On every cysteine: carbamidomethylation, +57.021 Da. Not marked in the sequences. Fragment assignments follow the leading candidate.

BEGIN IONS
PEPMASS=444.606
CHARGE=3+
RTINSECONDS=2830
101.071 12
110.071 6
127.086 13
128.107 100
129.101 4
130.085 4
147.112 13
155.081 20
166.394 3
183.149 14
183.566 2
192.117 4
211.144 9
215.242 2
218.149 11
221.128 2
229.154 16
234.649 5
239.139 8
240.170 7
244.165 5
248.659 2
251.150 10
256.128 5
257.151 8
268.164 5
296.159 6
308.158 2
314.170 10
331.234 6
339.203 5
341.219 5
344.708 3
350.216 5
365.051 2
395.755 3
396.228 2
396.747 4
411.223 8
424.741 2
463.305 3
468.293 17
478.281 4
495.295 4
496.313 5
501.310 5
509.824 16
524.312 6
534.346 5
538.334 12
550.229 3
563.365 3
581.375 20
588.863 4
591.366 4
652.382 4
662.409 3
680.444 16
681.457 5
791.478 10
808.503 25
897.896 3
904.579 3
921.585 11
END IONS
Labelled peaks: 147.11 -> y1; 218.15 -> y2; 331.23 -> y3; 468.29 -> y4; 234.65 -> y4(2+); 581.38 -> y5; 680.44 -> y6; 808.50 -> y7; 921.59 -> y8; 509.82 -> y9(2+); 538.33 -> y10(2+); 588.86 -> y11(2+); 257.15 -> b2; 314.17 -> b3; 411.22 -> b4; 524.31 -> b5; 129.10 -> y1-H2O; 130.09 -> y1-NH3; 791.48 -> y7-NH3; 501.31 -> y9-NH3(2+); 239.14 -> b2-H2O; 296.16 -> b3-H2O; 128.11 -> a1; 229.15 -> a2; 496.31 -> a5; 127.09 -> internal GP-CO; 155.08 -> internal GP; 183.15 -> internal PI-CO; 211.14 -> internal PI; 251.15 -> internal IH; 256.13 -> internal TGP; 268.16 -> internal GPI; 339.20 -> internal PIQ; 341.22 -> internal IQV; 350.22 -> internal VIH; 463.31 -> internal VIHL; 478.28 -> internal QVIH; 101.07 -> Imm-Q; 110.07 -> Imm-H
Proposed peptides:
1. (ac)-LTGPIQVIHLAK, 99%
Modified residues: acetylation on the N-terminus; Intensity explained: 85%; Source protein: FYN-binding protein 1 (FYB1, O15117); Protein positions: 506-517; Organism: Homo sapiens; Observed mass: 1330.796 Da

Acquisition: This one is from Homo sapiens. Enzyme used for proteolysis: trypsin. Method used for fragmentation: HCD.